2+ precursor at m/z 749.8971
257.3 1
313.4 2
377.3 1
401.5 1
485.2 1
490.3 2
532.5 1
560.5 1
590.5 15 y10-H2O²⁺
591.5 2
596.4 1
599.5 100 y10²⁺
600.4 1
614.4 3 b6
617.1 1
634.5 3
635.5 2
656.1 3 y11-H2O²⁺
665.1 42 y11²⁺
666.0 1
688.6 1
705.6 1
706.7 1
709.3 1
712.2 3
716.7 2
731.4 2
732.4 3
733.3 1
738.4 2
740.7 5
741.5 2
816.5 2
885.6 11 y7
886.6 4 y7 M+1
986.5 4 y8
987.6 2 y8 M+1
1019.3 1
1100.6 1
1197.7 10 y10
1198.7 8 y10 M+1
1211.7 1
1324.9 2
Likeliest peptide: AVMPNTPQQMLLR
Estimated confidence: 0.99
Calculated mass: 1497.7796 Da; Precursor error: +0.0 ppm; Backbone bonds with an ion: 4 of 12; Order not fixed by the main ion series: A1-V2, P4-N5, P7-R13

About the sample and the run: The study covers Bathymodiolus thermophilus and Bathymodiolus azoricus. Peptides were produced with trypsin as the protease. The fragment scans are low resolution (about ±0.5 m/z).